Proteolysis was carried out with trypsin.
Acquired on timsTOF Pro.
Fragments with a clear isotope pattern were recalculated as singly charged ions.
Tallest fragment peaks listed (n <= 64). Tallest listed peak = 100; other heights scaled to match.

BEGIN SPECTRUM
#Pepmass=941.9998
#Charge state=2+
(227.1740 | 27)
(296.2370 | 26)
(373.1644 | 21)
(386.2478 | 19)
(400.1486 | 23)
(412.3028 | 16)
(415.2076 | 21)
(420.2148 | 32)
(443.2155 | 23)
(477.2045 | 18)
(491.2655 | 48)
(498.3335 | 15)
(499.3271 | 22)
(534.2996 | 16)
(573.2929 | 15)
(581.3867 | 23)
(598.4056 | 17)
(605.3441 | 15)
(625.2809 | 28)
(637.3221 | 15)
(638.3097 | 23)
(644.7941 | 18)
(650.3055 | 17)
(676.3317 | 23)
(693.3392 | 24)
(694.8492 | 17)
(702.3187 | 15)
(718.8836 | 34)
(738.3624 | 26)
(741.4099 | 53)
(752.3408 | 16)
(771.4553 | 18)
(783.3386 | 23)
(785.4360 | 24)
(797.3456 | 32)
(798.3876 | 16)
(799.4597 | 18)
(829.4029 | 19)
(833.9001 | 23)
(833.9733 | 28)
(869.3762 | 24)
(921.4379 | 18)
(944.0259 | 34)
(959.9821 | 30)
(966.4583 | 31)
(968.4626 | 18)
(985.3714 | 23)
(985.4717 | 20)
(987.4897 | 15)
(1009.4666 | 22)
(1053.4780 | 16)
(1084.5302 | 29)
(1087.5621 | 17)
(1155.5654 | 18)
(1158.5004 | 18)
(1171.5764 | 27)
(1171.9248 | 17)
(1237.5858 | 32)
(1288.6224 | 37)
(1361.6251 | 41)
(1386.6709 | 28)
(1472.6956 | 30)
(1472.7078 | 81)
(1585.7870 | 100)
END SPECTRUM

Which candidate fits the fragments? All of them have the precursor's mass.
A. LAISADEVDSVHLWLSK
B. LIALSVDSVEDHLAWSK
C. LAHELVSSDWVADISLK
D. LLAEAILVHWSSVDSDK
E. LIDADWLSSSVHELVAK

B: LIALSVDSVEDHLAWSK. Matched ions (b and y): 2 for A, 11 for B, 0 for C, 3 for D and 1 for E.

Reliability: 99%
Explained peaks:
227.17	b2
491.27	y4
498.33	b5
693.34	y12++
741.41	y6
799.46	b8
968.46	y8-NH3
985.47	y8
1084.53	y9
1171.58	y10
1472.70	y13
1585.79	y14